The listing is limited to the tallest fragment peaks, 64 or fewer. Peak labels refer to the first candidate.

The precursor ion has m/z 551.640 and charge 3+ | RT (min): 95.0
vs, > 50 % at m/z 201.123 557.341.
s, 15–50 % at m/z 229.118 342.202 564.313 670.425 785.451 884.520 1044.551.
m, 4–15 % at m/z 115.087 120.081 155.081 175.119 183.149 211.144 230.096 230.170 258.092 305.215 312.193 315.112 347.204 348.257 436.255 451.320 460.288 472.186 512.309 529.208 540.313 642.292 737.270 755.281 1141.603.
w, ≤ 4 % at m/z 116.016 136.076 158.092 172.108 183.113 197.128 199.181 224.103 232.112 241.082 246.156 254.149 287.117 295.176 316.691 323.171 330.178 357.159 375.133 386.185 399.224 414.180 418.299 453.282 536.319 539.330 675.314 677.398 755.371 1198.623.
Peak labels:
175.119  y1
246.156  y2
347.204  y3
460.288  y4
557.341  y5
670.425  y6
785.451  y7
884.520  y8
1044.551  y9
1141.603  y10
1198.623  y11
229.118  b2
342.202  b3
512.309  b5
158.092  y1-NH3
330.178  y3-NH3
539.330  y5-H2O
540.313  y5-NH3
201.123  a2
155.081  internal GP
183.149  internal LP-CO
211.144  internal LP
230.096  internal PC(cam)-CO
258.092  internal PC(cam)
312.193  internal PLT
315.112  internal GPC(cam)
357.159  internal PC(cam)V
375.133  internal C(cam)VD
414.180  internal GPC(cam)V
472.186  internal PC(cam)VD
Peptide candidates:
- DLLLGPC(cam)VDLPLTAR (prob. 99%)
Modifications: carbamidomethylation on C7; Molecular formula: C73H125N19O22S; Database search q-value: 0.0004; Organism: Rattus norvegicus

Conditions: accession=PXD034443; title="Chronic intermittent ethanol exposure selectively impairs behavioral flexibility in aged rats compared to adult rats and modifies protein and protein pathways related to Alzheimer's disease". Species of origin: Rattus norvegicus. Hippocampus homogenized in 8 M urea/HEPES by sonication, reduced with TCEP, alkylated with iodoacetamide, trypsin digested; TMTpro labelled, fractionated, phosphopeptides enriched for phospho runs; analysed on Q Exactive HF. The sample: material: hippocampus; time: young adult (8 weeks old at start); tmt mix: ethanol gavage and water gavage rats; fraction: 21. Digestion: trypsin. Data were collected on Q Exactive HF.